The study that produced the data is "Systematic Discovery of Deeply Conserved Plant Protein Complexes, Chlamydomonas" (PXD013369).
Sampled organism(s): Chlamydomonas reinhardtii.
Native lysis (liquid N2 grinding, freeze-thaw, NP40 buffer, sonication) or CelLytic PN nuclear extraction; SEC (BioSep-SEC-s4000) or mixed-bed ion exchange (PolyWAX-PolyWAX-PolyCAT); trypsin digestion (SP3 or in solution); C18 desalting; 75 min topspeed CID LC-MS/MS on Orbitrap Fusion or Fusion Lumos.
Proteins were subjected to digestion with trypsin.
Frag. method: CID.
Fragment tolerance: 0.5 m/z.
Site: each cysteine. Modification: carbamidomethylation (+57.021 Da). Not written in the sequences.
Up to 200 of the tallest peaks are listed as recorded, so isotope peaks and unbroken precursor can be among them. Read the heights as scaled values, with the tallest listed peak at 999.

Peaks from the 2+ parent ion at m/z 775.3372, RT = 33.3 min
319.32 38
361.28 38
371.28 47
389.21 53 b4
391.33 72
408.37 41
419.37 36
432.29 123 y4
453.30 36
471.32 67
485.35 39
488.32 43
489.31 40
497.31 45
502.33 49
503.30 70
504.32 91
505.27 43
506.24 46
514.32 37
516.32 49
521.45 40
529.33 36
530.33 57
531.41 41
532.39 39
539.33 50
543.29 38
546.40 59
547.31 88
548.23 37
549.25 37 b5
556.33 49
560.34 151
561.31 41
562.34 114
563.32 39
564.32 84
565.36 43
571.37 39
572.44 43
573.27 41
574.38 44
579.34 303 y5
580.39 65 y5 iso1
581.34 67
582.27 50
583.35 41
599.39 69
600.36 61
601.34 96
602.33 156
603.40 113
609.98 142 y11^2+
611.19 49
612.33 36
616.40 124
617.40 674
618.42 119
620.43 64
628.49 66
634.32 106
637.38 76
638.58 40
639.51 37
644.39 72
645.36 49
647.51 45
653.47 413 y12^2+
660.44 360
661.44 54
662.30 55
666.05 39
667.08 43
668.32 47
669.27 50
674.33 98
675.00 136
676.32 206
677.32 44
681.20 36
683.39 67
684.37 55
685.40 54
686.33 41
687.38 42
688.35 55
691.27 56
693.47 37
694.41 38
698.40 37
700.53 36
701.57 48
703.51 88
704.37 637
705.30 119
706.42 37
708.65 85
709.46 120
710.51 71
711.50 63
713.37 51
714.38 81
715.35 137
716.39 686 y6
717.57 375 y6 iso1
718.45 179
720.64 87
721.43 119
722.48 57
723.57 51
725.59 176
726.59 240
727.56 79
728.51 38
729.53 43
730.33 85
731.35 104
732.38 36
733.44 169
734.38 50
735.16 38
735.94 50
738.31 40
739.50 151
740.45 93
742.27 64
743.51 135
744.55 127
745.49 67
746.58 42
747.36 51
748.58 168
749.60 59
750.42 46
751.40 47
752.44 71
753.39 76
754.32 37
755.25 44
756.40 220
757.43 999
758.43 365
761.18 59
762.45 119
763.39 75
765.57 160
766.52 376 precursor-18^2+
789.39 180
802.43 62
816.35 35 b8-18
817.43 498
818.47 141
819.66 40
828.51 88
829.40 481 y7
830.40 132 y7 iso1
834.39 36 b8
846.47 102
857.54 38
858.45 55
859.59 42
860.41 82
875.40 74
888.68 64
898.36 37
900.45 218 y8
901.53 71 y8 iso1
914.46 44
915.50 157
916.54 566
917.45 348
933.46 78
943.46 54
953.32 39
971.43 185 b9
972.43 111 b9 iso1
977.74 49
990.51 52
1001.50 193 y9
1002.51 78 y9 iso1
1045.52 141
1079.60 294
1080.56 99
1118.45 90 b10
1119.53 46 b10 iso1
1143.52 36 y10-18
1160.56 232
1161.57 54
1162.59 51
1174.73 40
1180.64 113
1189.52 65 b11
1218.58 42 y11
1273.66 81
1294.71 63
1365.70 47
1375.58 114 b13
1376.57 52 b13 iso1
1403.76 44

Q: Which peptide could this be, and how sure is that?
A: DESGCTALHFAADR (99%)

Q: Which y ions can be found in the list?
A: y4, y5, y6, y7, y8, y9, y11 and y12.